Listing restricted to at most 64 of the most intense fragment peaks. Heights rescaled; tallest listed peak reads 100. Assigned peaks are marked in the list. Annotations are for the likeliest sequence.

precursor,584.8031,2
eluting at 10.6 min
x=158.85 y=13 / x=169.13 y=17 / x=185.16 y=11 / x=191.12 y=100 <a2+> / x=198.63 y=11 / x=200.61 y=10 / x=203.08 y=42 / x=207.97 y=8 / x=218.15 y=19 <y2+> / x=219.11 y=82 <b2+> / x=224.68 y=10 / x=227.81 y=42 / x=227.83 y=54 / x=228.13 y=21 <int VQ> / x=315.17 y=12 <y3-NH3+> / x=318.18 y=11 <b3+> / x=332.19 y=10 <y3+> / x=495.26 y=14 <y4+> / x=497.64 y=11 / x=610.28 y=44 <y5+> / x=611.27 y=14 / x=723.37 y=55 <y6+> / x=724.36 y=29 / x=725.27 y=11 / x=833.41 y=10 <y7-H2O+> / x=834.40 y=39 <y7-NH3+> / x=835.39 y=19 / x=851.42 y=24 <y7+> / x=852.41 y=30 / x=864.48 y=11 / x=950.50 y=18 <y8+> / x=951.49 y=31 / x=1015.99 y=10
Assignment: AFVQLDYNAK
Estimated confidence: near certain, 99%
PTMs: none
Monoisotopic mass: 1167.5924 Da
Intensity explained: 54%
Cleavages seen: 7 of 9
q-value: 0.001
Precursor neutral mass: 1167.592 Da

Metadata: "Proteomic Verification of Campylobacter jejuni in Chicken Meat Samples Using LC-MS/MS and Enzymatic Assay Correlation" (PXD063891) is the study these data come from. Taxonomy: Campylobacter jejuni. Colonies lysed in urea or SDS loading buffer with heat, short SDS-PAGE stacking into one band, in-gel trypsin digestion, desalting; nanoLC C18 20-min gradient, Orbitrap Exploris 240 positive mode DDA. The sample: material: bacterial colonies isolated from retail chicken meat; medium: selective agar, microaerobic, 37 °C; extract: whole-cell lysate, in-gel trypsin digest. Digestion of the proteins employed trypsin. Tandem mass spectra were obtained on Orbitrap Exploris 240.